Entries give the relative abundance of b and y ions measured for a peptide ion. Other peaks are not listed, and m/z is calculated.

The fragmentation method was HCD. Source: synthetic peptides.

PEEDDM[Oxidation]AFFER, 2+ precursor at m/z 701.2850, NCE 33
175.12:29% y1
227.10:100% b2
304.16:15% y2
356.15:27% b3
451.23:32% y3
471.17:20% b4
586.20:19% b5
598.30:33% y4
733.23:2% b6
804.27:3% b7
816.37:21% y6
931.40:18% y7
951.34:3% b8
1046.42:28% y8
1175.47:58% y9
1227.45:2% b10
1304.51:34% y10

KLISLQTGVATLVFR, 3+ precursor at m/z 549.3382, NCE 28
175.12:7% y1
242.19:2% b2
267.67:4% y4++
318.20:5% y5++
322.19:17% y2
342.23:5% b6++
353.72:3% y6++
355.27:13% b3
392.75:4% b7++
403.25:2% y7++
421.26:62% y3
442.30:7% b4
470.79:5% b9++
506.31:2% b10++
534.34:49% y4
555.39:22% b5
556.84:4% b11++
635.39:76% y5
683.45:18% b6
706.42:100% y6
784.49:7% b7
805.49:16% y7
841.51:46% b8
862.51:19% y8
940.58:26% b9
963.56:16% y9
1011.62:7% b10
1112.67:3% b11

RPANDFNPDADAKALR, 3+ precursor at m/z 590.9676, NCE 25
279.69:20% y5++
359.24:20% y3
372.72:33% y7++
408.19:13% b7++
478.76:100% y9++
487.34:13% y4
514.23:7% b9++
535.78:7% y10++
554.27:40% b5
558.37:13% y5
673.40:20% y6
701.34:27% b6
744.44:20% y7
815.38:40% b7
956.52:27% y9
1027.46:7% b9

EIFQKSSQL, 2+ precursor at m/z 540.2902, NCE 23
132.10:22% y1
243.13:50% b2
260.16:8% y2
345.69:2% y6++
347.19:3% y3
390.20:4% b3
410.71:24% b7++
419.23:51% y7++
434.22:5% y4
474.74:6% b8++
475.77:3% y8++
518.26:3% b4
562.32:39% y5
646.36:2% b5
690.38:33% y6
733.39:3% b6
820.42:14% b7
837.45:100% y7
948.48:9% b8

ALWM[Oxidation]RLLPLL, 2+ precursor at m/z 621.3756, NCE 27
132.10:16% y1
185.13:4% b2
245.19:33% y2
342.24:54% y3
394.22:3% b6++
450.76:9% b7++
455.32:3% y4
499.29:37% b8++
529.32:3% y8++
555.83:10% b9++
724.51:3% y6
787.43:9% b6
871.54:4% y7
900.51:100% b7
997.57:75% b8
1057.62:10% y8
1110.65:17% b9

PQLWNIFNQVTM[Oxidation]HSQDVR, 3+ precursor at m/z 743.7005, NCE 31
175.12:20% y1
226.12:98% b2
274.19:100% y2
339.20:43% b3
371.19:4% y6++
389.21:2% y3
495.23:3% y8++
517.27:7% y4
525.28:7% b4
604.30:18% y5
639.32:10% b5
665.81:6% y11++
739.35:15% y12++
741.36:21% y6
752.41:13% b6
795.89:8% y13++
852.91:13% y14++
888.40:9% y7
899.48:5% b7
945.95:13% y15++
978.46:7% b16++
989.45:21% y8
1002.49:11% y16++
1088.52:7% y9
1330.62:3% y11
1477.69:2% y12

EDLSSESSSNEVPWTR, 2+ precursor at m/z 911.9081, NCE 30
175.12:6% y1
245.08:16% b2
276.17:4% y2
358.16:4% b3
445.19:3% b4
462.25:4% y3
559.30:100% y4
658.37:13% y5
787.41:6% y6
901.45:7% y7
988.48:13% y8
1075.52:17% y9
1162.55:34% y10
1165.45:3% b11
1291.59:11% y11
1378.62:17% y12
1465.66:12% y13

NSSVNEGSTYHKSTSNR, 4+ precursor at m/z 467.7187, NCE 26
175.12:1% y1
202.08:23% b2
289.11:2% b3
346.69:5% y6++
365.18:4% y9+++
376.19:4% y3
388.18:5% b4
394.20:7% y10+++
413.20:16% y11+++
415.22:18% y7++
456.22:5% y12+++
477.24:4% y4
494.23:26% y13+++
496.75:23% y8++
498.23:4% b14+++
502.23:9% b5
527.25:15% y14+++
547.27:32% y9++
556.26:11% y15+++
564.27:26% y5
585.27:9% y16+++
590.79:49% y10++
619.30:100% y11++
683.82:37% y12++
692.37:10% y6
740.84:87% y13++
746.84:5% b14++
790.38:6% y14++
829.43:6% y7